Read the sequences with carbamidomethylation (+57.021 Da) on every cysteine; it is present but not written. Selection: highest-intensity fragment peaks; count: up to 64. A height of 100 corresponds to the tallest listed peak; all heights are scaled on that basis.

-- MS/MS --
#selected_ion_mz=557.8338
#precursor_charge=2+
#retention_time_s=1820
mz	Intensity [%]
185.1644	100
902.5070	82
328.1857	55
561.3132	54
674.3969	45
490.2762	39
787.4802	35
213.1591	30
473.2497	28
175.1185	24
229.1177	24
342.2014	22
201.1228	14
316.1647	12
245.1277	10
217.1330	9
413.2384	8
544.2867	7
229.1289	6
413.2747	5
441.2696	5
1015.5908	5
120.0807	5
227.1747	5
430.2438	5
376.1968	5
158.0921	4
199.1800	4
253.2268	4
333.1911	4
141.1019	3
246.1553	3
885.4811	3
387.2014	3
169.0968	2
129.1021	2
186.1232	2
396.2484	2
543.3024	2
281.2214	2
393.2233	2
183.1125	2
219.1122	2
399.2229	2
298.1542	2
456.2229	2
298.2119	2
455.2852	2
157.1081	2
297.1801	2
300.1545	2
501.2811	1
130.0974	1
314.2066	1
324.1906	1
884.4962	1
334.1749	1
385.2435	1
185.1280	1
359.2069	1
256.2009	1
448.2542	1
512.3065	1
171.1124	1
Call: VIDLLAPFAR [99%]
Elemental formula: C53H87N13O13
Calculated monoisotopic mass: 1113.6546 Da
Precursor error: -1.4 ppm
Explained intensity: 93%
Cleavages seen: 9 of 9
Neutral mass: 1113.653 Da
Order taken from the database: none
Explained peaks: imm(F) (120.0807), int. AP-CO (141.1019), y1-H2O (157.1081), y1-NH3 (158.0921), int. AP (169.0968), y1 (175.1185), int. LA (185.1280), a2 (185.1644), int. LL-CO (199.1800), int. ID-CO (201.1228), b2 (213.1591), int. PF-CO (217.1330), int. FA (219.1122), int. LL (227.1747), int. ID (229.1177), y2-NH3 (229.1289), int. PF (245.1277), y2 (246.1553), int. LLA (298.2119), int. APF (316.1647), b3 (328.1857), int. IDL (342.2014), y3-NH3 (376.1968), int. APFA (387.2014), y3 (393.2233), int. DLLA (413.2384), a4 (413.2747), b4 (441.2696), int. IDLL (455.2852), y4-NH3 (473.2497), y4 (490.2762), y5-NH3 (544.2867), y5 (561.3132), y6 (674.3969), y7 (787.4802), y8-H2O (884.4962), y8-NH3 (885.4811), y8 (902.5070), y9 (1015.5908)

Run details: The study's record names Candidatus Kuenenia stuttgartensis and Candidatus Brocadia sapporoensis. Conditions of this sample: material: enrichment culture biomass. Digestion: trypsin. The instrument was Q Exactive, and the fragmentation method was HCD.